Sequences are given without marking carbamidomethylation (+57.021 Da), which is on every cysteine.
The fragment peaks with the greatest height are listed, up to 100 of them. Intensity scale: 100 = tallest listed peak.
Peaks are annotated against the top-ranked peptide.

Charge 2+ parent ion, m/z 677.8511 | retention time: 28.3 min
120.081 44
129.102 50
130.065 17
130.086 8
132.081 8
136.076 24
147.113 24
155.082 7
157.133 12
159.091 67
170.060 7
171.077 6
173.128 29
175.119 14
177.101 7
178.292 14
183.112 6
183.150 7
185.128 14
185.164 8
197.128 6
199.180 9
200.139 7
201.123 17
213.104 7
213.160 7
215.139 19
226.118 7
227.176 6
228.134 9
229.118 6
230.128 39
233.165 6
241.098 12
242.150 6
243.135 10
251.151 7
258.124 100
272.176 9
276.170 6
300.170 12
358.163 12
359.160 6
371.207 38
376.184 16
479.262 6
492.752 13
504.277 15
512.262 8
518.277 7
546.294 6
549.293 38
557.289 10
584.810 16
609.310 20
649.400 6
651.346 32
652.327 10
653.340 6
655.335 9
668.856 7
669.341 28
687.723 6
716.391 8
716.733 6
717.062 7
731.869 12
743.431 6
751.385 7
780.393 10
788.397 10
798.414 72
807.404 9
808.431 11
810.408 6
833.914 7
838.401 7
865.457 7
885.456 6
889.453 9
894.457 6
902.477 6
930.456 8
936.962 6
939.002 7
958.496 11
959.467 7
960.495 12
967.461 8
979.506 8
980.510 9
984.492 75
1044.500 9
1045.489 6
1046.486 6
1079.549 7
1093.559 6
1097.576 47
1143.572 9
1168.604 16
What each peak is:
* 147.11 = y1 +K
* 376.18 = y3 +ND
* 504.28 = y4 +K
* 651.35 = y5 +F
* 798.41 = y6 +F
* 984.49 = y7 +W
* 492.75 = y7^2+
* 1097.58 = y8 +L
* 549.29 = y8^2+
* 1168.60 = y9 +A
* 584.81 = y9^2+
* 258.12 = b2 +WA
* 371.21 = b3 +L
* 557.29 = b4 +W
* 1093.56 = b8
* 129.10 = y1-H2O
* 130.09 = y1-NH3
* 359.16 = y3-NH3
* 967.46 = y7-NH3
* 230.13 = a2
* 669.34 = prec-NH3^2+
* 157.13 = int AL-CO
* 185.13 = int AL
* 272.18 = int LW-CO
* 276.17 = int FK
* 300.17 = int LW
* 518.28 = int ALWF
* 120.08 = imm. F
* 159.09 = imm. W
Candidate peptides:
1. WALWFFKNDK [firm]
Mods: none; Monoisotopic mass: 1353.6870 Da; Explained intensity: 57%; Protein match: Eukaryotic translation initiation factor 4E (Eif4e, P63073); Species: Mus musculus

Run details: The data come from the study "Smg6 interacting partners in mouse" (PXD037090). The sample analysed here came from Mus musculus. The sample: material: chromatoid body from testis; genotype: Smg6 germ-cell conditional knockout (Ngn3-Cre); extract: DDX4 immunoprecipitation (chromatoid body isolation). The protein sample was treated with trypsin for digestion. The measurements used LTQ Orbitrap Elite as the mass spectrometer and HCD for fragmentation.